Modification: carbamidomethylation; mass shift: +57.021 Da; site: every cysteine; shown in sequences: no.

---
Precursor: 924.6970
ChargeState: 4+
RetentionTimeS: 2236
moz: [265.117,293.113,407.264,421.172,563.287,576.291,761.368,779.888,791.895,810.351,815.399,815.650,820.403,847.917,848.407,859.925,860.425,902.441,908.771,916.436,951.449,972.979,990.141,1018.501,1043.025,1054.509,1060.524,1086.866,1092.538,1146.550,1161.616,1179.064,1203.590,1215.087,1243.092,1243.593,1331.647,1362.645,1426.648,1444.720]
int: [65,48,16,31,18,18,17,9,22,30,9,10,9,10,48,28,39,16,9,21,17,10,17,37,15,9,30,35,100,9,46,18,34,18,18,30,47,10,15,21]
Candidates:
1. YEQPPLVQQQGAGSEHIDHHIQGQGLSGQGLCAR | 90%
Formula: C156H243N51O52S; Calculated monoisotopic mass: 3694.7659 Da; Bond coverage: 13 of 33; Source protein: Drebrin-like protein (DBNL, Q9UJU6); Position in protein: 344-377; Species: Homo sapiens; Stretches of unproven order: Y1-E2, P4-L6, V7-Q10, G11-A12, G13-D18, G23-Q24, G25-L26, G28-Q29, G30-R34
Fragment annotation:
a2	265.117
b2	293.113
internal-PPLV	407.264
b3	421.172
y5	576.291
y7	761.368
y8	848.407
y16++	859.925
y16++ iso1	860.425
y28+++	990.141
y10	1018.501
y31+++	1092.538
y22++	1179.064
y12	1203.590
y24++	1243.092
y24++ iso1	1243.593
y13	1331.647
y26-NH3++	1362.645
y27-NH3++	1426.648
y14	1444.720

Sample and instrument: The biological source of the sample is Homo sapiens. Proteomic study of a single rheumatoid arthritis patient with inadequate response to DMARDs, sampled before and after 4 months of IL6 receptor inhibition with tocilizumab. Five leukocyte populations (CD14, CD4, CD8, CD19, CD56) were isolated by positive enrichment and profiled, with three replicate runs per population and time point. Conditions of this sample: clinical group: rheumatoid arthritis; material: CD14+ monocytes; treatment: tocilizumab; time: 4 months; method: LC-MS/MS Q Exactive. Dissociation method: HCD.